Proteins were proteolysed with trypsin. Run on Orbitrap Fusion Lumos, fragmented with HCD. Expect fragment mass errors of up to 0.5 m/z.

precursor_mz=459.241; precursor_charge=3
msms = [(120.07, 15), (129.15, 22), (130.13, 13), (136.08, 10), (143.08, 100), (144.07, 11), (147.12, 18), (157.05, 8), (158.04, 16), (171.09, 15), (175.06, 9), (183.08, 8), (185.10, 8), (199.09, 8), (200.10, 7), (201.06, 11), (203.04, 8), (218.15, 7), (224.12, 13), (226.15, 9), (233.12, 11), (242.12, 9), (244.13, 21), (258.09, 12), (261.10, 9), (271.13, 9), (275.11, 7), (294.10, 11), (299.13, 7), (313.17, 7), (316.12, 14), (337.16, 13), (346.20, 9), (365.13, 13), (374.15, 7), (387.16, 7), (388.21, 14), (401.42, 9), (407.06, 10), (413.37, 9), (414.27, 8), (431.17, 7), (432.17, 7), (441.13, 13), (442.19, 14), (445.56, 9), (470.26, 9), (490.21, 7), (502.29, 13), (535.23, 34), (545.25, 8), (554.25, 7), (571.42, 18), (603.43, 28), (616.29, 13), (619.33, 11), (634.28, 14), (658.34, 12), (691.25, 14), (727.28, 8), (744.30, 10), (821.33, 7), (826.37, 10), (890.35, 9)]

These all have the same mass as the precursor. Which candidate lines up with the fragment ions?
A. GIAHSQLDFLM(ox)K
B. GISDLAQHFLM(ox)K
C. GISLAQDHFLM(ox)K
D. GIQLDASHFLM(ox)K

Candidate B.

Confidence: confident, 99%
Fragment ions:
* 120.07 = F immonium
* 143.08 = a2+
* 147.12 = y1+
* 171.09 = b2+
* 258.09 = b3+
* 294.10 = y2+
* 346.20 = y5++
* 407.06 = y3+
* 445.56 = y7++
* 502.29 = y8++
* 554.25 = y4+
* 603.43 = y10++
* 691.25 = y5+
* 890.35 = y7+